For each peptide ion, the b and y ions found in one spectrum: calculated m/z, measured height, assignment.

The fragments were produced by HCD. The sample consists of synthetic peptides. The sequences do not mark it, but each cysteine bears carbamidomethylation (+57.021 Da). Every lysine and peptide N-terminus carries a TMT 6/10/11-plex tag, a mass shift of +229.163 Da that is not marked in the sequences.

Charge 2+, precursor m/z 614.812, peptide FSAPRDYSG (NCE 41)
163.071 : 13 <y2>
377.239 : 25 <b1>
394.734 : 14 <b5(2+)>
452.248 : 24 <b6(2+)>
464.271 : 48 <b2>
535.308 : 100 <b3>
577.296 : 3 <b8(2+)>
632.361 : 4 <b4>
694.315 : 31 <y6>
765.353 : 14 <y7>
852.385 : 43 <y8>

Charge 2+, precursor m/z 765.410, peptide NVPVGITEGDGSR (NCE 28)
175.119 : 7 <y1>
319.172 : 92 <y3>
344.213 : 41 <b1>
443.282 : 100 <b2>
491.221 : 21 <y5>
540.334 : 3 <b3>
544.273 : 2 <y11(2+)>
620.263 : 2 <y6>
639.403 : 12 <b4>
696.424 : 5 <b5>
721.311 : 6 <y7>
809.508 : 13 <b6>
834.395 : 2 <y8>
891.417 : 8 <y9>
910.556 : 5 <b7>
990.485 : 5 <y10>
1039.599 : 14 <b8>
1087.538 : 85 <y11>
1186.606 : 8 <y12>
1211.647 : 38 <b10>
1355.700 : 5 <b12>

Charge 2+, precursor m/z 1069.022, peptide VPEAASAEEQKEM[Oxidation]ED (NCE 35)
329.239 : 100 <b1>
426.291 : 2 <b2>
555.334 : 9 <b3>
626.371 : 7 <b4>
697.408 : 4 <b5>
784.440 : 3 <b6>
799.943 : 5 <b11(2+)>
855.477 : 2 <b7>
864.464 : 6 <b12(2+)>
896.423 : 2 <y5>
904.906 : 2 <y14(2+)>
984.520 : 3 <b8>
1024.482 : 1 <y6>
1113.562 : 2 <b9>
1153.524 : 1 <y7>
1241.621 : 2 <b10>
1282.567 : 1 <y8>
1440.636 : 1 <y10>
1808.806 : 2 <y14>

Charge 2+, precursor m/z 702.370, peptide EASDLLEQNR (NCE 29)
175.119 : 22 <y1>
289.162 : 2 <y2>
359.213 : 33 <b1>
417.220 : 36 <y3>
430.250 : 15 <b2>
517.282 : 5 <b3>
546.263 : 7 <y4>
632.309 : 99 <b4>
659.347 : 9 <y5>
745.393 : 34 <b5>
772.431 : 100 <y6>
858.477 : 33 <b6>
887.458 : 5 <y7>
974.490 : 16 <y8>
987.520 : 51 <b7>
1045.527 : 32 <y9>
1115.578 : 13 <b8>
1229.621 : 16 <b9>

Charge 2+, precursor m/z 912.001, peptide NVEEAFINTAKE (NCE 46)
344.213 : 100 <b1>
443.282 : 31 <b2>
505.318 : 15 <y2>
572.324 : 41 <b3>
576.355 : 8 <y3>
677.403 : 5 <y4>
701.367 : 51 <b4>
772.404 : 33 <b5>
791.446 : 4 <y5>
904.530 : 1 <y6>
919.472 : 12 <b6>
1032.556 : 2 <b7>

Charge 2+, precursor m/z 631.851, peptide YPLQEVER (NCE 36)
175.119 : 35 <y1>
304.162 : 3 <y2>
393.234 : 48 <b1>
403.230 : 15 <y3>
435.738 : 2 <y7(2+)>
490.286 : 3 <b2>
532.273 : 5 <y4>
603.370 : 21 <b3>
660.331 : 6 <y5>
731.429 : 13 <b4>
773.415 : 6 <y6>
860.472 : 37 <b5>
870.468 : 100 <y7>
959.540 : 10 <b6>
1088.583 : 13 <b7>

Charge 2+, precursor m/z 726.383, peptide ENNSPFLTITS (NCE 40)
106.050 : 2 <y1>
207.098 : 19 <y2>
320.182 : 1 <y3>
359.213 : 14 <b1>
473.256 : 16 <b2>
587.299 : 51 <b3>
674.331 : 100 <b4>
771.383 : 4 <b5>
918.452 : 71 <b6>
1031.536 : 14 <b7>
1132.584 : 6 <b8>

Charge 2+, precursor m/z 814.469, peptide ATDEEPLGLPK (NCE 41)
301.207 : 20 <b1>
376.276 : 15 <y1>
402.255 : 10 <b2>
473.328 : 100 <y2>
517.282 : 60 <b3>
586.413 : 4 <y3>
643.434 : 10 <y4>
646.325 : 31 <b4>
756.518 : 2 <y5>
775.367 : 46 <b5>
853.571 : 9 <y6>
872.420 : 12 <b6>
985.504 : 10 <b7>
1042.525 : 18 <b8>
1111.656 : 1 <y8>
1155.609 : 4 <b9>

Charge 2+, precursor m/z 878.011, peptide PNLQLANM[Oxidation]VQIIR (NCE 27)
175.119 : 100 <y1>
288.203 : 18 <y2>
401.287 : 22 <y3>
441.266 : 32 <b2>
529.346 : 16 <y4>
554.350 : 54 <b3>
682.409 : 72 <b4>
775.449 : 15 <y6>
795.493 : 50 <b5>
866.530 : 47 <b6>
889.492 : 15 <y7>
960.530 : 15 <y8>
980.573 : 18 <b7>
1073.614 : 20 <y9>
1127.608 : 12 <b8>
1201.672 : 23 <y10>
1226.677 : 14 <b9>

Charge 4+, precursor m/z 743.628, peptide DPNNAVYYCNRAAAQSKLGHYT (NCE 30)
120.066 : 4 <y1>
283.129 : 15 <y2>
345.197 : 61 <b1>
420.188 : 11 <y3>
442.250 : 4 <b2>
477.209 : 7 <y4>
556.293 : 36 <b3>
590.293 : 5 <y5>
670.336 : 44 <b4>
741.373 : 62 <b5>
744.379 : 62 <y17(3+)>
794.739 : 35 <b17(3+)>
823.452 : 24 <y13(2+)>
832.434 : 34 <b18(3+)>
840.441 : 26 <b6>
851.441 : 100 <b19(3+)>
869.912 : 5 <b13(2+)>
897.127 : 31 <b20(3+)>
903.468 : 16 <y14(2+)>
984.999 : 19 <y15(2+)>
1003.505 : 7 <b7>
1066.531 : 37 <y16(2+)>
1116.065 : 9 <y17(2+)>
1151.584 : 5 <y18(2+)>

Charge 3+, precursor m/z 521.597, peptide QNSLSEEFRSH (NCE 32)
120.081 : 2 <immonium F>
156.077 : 13 <y1>
243.109 : 5 <y2>
273.643 : 8 <y4(2+)>
338.164 : 6 <y5(2+)>
358.229 : 11 <b1>
399.210 : 8 <y3>
402.685 : 7 <y6(2+)>
446.201 : 27 <y7(2+)>
472.272 : 39 <b2>
502.743 : 2 <y8(2+)>
546.278 : 34 <y4>
559.304 : 100 <b3>
660.841 : 8 <b9(2+)>
672.388 : 29 <b4>
675.321 : 35 <y5>
704.357 : 8 <b10(2+)>
759.420 : 13 <b5>
804.363 : 28 <y6>
888.462 : 6 <b6>
891.396 : 73 <y7>
1004.480 : 4 <y8>
1017.505 : 3 <b7>